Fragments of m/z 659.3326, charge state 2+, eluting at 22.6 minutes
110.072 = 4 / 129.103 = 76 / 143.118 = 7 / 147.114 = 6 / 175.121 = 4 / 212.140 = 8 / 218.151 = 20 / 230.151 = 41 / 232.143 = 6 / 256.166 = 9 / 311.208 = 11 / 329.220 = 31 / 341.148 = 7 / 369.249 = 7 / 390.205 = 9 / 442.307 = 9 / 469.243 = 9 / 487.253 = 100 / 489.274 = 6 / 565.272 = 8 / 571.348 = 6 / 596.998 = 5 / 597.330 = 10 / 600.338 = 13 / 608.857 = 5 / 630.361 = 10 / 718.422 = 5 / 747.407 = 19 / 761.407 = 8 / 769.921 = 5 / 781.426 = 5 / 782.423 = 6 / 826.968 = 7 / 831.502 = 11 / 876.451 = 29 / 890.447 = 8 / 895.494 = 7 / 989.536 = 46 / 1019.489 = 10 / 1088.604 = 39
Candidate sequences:
- AVQEEMGLIDGR	90%
PTMs: none
Elemental formula: C54H92N16O20S
Error: +8.5 ppm
Share of listed intensity explained: 10%
Backbone bonds with an ion: 6 of 11
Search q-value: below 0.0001
Protein: AMP-binding enzyme C-terminal domain protein (DEACI_0511, A0A8S0W707)
Protein positions: 8-19
Precursor neutral mass: 1316.651 Da
Residues whose order the peaks leave open: A1-Q3, G7-D10
Assignments: 143.12 a2 | 175.12 y1 | 232.14 y2 | 565.27 y10-H2O^2 | 630.36 y6 | 761.41 y7 | 890.45 y8 | 1019.49 y9
Probable second peptide in the scan: TKVLEFIPGDAK (2+), giving 147.11 y1 | 218.15 y2 | 230.15 b2 | 329.22 b3 | 390.21 y4 | 442.31 b4 | 487.25 y5 | 571.35 b5 | 600.34 y6 | 718.42 b6 | 747.41 y7 | 831.50 b7 | 876.45 y8 | 989.54 y9 | 1088.60 y10

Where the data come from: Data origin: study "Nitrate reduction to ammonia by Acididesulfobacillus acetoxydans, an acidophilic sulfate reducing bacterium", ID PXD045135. Organism: Acididesulfobacillus acetoxydans. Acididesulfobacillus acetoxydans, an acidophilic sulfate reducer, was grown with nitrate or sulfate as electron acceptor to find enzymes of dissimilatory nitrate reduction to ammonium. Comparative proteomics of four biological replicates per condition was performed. The proteins underwent trypsin digestion. For these measurements the instrument was Orbitrap Exploris 480 and fragmentation was done by HCD.